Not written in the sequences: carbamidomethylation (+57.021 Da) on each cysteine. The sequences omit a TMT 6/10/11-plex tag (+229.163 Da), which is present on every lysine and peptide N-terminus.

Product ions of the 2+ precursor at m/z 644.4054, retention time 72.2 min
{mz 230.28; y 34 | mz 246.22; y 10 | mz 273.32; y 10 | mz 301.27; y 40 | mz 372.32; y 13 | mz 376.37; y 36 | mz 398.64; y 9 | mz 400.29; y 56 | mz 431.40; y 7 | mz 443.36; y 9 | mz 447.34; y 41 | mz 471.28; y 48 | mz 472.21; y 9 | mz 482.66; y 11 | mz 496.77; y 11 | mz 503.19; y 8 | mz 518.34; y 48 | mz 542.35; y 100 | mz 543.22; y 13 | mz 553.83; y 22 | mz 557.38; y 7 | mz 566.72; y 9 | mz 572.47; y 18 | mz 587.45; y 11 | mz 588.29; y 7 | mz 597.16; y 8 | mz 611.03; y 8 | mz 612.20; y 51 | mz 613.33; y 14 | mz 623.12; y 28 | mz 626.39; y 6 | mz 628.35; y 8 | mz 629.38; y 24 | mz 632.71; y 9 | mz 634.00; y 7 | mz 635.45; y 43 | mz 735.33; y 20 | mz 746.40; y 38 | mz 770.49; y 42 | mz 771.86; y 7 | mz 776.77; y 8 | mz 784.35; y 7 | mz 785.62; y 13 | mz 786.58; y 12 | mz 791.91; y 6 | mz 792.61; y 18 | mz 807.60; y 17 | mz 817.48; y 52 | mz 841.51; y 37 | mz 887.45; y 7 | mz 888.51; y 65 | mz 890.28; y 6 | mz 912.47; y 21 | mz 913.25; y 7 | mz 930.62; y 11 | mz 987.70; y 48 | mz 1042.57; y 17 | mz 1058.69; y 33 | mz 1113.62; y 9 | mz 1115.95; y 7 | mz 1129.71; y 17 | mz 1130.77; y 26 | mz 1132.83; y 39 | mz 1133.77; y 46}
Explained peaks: 273.32 = a1, 301.27 = b1, 372.32 = a2, 376.37 = y1, 400.29 = b2, 443.36 = a3, 447.34 = y2, 471.28 = b3, 472.21 = b3+i, 518.34 = y3, 542.35 = b4, 543.22 = b4+i, 629.38 = y4-H2O, 635.45 = p-H2O²⁺, 746.40 = y5, 770.49 = b6, 817.48 = y6, 841.51 = b7, 888.51 = y7, 912.47 = b8, 987.70 = y8
Rank 1: AVAAVEAAK
Match confidence: 99%
Formula: C52[13C]8H104N12[15N]2O16
Calculated monoisotopic mass: 1286.7964 Da
Intensity explained: 56%
Bond coverage: 7 of 8
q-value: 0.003
Source protein: Heterogeneous nuclear ribonucleoprotein L (PAPYR_4141, A0ABQ8UKL2)
Species: Paratrimastix pyriformis

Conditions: Source organism: Paratrimastix pyriformis. Experimental condition: material: cells; tmt channels: differential centrifugation subcellular fractions (LOPIT). Proteins were subjected to digestion with trypsin. The mass spectrometer used was Orbitrap Fusion, with CID as the fragmentation method. MS2 resolution: low (0.5 m/z tolerance).